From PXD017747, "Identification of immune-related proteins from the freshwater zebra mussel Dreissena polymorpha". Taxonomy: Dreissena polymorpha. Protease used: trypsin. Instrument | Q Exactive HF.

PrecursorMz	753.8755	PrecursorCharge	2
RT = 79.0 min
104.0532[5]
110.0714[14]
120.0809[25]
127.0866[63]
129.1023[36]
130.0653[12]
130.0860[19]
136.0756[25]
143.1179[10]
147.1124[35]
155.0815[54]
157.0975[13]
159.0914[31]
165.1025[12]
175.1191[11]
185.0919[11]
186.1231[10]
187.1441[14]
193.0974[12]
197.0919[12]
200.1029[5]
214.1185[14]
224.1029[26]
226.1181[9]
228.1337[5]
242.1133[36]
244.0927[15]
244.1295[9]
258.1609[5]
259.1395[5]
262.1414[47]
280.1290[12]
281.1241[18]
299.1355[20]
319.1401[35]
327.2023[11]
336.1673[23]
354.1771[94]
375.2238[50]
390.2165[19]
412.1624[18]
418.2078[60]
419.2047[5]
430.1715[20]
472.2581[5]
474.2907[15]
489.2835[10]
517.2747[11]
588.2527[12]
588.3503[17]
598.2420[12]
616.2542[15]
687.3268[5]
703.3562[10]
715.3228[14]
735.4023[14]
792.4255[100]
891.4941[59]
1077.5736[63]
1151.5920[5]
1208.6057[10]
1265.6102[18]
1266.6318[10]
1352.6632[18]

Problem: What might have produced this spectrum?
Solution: GPSGMWVGFNVIDK, probability 99%

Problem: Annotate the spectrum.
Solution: 104.05 is immonium M, 120.08 is immonium F, 127.09 is a2, 129.10 is y1-H2O, 130.09 is y1-NH3, 147.11 is y1, 155.08 is b2, 157.10 is internal VG, 159.09 is immonium W, 185.09 is internal PS, 214.12 is a3, 224.10 is b3-H2O, 242.11 is b3, 244.13 is y2-H2O, 262.14 is y2, 281.12 is b4-H2O, 299.14 is b4, 319.14 is internal GFN, 327.20 is internal NVI, 375.22 is y3, 412.16 is b5-H2O, 418.21 is internal VGFN, 430.17 is b5, 474.29 is y4, 598.24 is b6-H2O, 616.25 is b6, 687.33 is a7, 715.32 is b7, 735.40 is y6, 792.43 is y7, 891.49 is y8, 1077.57 is y9, 1208.61 is y10, 1352.66 is y12

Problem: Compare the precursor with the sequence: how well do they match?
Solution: The calculated m/z equals 753.8741; accordingly, the error equals +1.8 ppm.

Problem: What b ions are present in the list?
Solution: b2, b3, b4, b5, b6 and b7.

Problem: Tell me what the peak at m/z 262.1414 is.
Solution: Ion y2 is the peak at m/z 262.1414: the last 2 residues (DK), charge 1+.